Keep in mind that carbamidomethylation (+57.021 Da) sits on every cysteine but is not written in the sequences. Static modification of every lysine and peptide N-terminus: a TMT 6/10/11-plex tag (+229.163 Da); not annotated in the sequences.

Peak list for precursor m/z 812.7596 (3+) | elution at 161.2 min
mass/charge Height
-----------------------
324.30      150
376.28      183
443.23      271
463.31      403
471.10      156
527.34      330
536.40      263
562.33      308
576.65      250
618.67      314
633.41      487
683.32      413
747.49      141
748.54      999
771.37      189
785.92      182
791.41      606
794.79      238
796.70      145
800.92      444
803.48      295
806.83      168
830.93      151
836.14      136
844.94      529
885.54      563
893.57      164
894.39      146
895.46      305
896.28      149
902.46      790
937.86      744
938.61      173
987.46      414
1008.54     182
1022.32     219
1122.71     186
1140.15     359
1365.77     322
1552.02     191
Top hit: YNQLFINNEWHDAVSK
ID confidence: high
Modifications: only the fixed ones
Chemical formula: C106[13C]8H168N26[15N]2O31
Calculated monoisotopic mass: 2435.2639 Da
Backbone bonds with an ion: 10 of 15
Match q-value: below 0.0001
Source protein: Aldehyde dehydrogenase X, mitochondrial (Aldh1b1, Q66HF8)
Taxon: Rattus norvegicus
Interpreted peaks:
376.28,y1
443.23,y6^2
463.31,y2
471.10,y10-H2O^3
536.40,y7^2
562.33,y3
618.67,b8^2
633.41,y4
683.32,b9^2
748.54,y5 or b4
771.37,y11^2
806.83,prec-H2O^3
836.14,b11-H2O^2 or y12-H2O^2
844.94,y12^2 or b11^2
885.54,y6
893.57,b12-H2O^2
895.46,b5
896.28,b5 isotope
902.46,b12^2
937.86,b13^2
987.46,b14^2
1008.54,b6
1022.32,b15-H2O^2 or y15^2
1122.71,b7
1365.77,b9
1552.02,b10

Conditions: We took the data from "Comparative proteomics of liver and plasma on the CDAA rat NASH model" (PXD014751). Organism(s): Rattus norvegicus. Conditions of this sample: strain: Han Wistar (RjHan:WI); time: 12 weeks on diet; diet: CDAA and CSAA animals mixed in one TMT plex. The digest was prepared with trypsin. Recorded with CID fragmentation (instrument: Orbitrap Fusion Lumos). Low-resolution MS/MS; allow 0.5 m/z on fragment masses.